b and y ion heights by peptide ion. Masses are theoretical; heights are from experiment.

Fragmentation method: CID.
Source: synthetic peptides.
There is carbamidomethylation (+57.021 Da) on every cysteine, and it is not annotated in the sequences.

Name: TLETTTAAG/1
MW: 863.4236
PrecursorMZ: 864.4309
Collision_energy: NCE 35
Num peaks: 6
521.257 57 y6
546.277 57 b5
647.325 132 b6
650.299 38 y7
718.362 641 b7
789.399 999 b8

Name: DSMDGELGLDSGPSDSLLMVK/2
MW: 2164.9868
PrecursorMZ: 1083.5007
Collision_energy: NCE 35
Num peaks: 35
377.222 110 y3
449.134 20 b4
490.306 80 y4
506.155 10 b5
567.297 10 y11²⁺
603.390 30 y5
635.198 100 b6
690.422 120 y6
748.282 230 b7
766.405 40 y15²⁺
805.449 160 y7
830.927 20 y16²⁺
859.438 130 y17²⁺
892.481 20 y8
916.951 70 y18²⁺
918.387 380 b9
982.471 70 y19²⁺
989.534 430 y9
1025.987 10 y20²⁺
1033.414 210 b10
1046.555 559 y10
1120.446 180 b11
1133.587 599 y11
1177.468 130 b12
1248.614 999 y12
1361.698 260 y13
1418.720 889 y14
1476.579 50 b15
1531.804 370 y15
1563.612 20 b16
1660.846 30 y16
1676.696 60 b17
1717.868 40 y17
1789.780 160 b18
1920.820 100 b19

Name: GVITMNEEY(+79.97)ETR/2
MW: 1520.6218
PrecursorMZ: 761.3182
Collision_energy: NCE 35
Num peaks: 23
270.181 100 b3
276.167 110 y2
371.229 250 b4
405.209 130 y3
502.269 230 b5
510.687 90 y7²⁺
576.207 140 y8²⁺
616.312 150 b6
626.731 899 y9²⁺
648.239 519 y4
683.273 969 y10²⁺
732.807 599 y11²⁺
745.355 350 b7
777.281 270 y5
874.398 120 b8
906.324 200 y6
1020.367 999 y7
1117.427 80 b9
1151.407 599 y8
1246.470 160 b10
1252.455 819 y9
1347.517 80 b11
1365.539 50 y10

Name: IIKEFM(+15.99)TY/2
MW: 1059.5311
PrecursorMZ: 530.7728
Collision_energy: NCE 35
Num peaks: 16
182.081 190 y1
227.175 280 b2
283.129 210 y2
355.270 40 b3
417.689 20 y6²⁺
430.164 90 y3
440.236 230 b7²⁺
474.231 20 y7²⁺
484.313 60 b4
577.233 30 y4
631.381 80 b5
706.275 130 y5
778.417 270 b6
834.370 999 y6
879.464 240 b7
947.454 70 y7

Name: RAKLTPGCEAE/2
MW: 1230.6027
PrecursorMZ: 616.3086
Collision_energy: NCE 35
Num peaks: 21
219.098 30 y2
228.146 20 b2
356.240 70 b3
442.742 30 b8²⁺
469.325 270 b4
502.740 20 y9²⁺
507.263 410 b9²⁺
508.171 110 y4
542.782 759 b10²⁺
565.192 20 y5
570.372 689 b5
662.245 999 y6
667.425 20 b6
724.446 70 b7
763.293 260 y7
876.377 20 y8
884.477 50 b8
1004.472 20 y9
1013.520 60 b9
1075.509 10 y10
1084.557 20 b10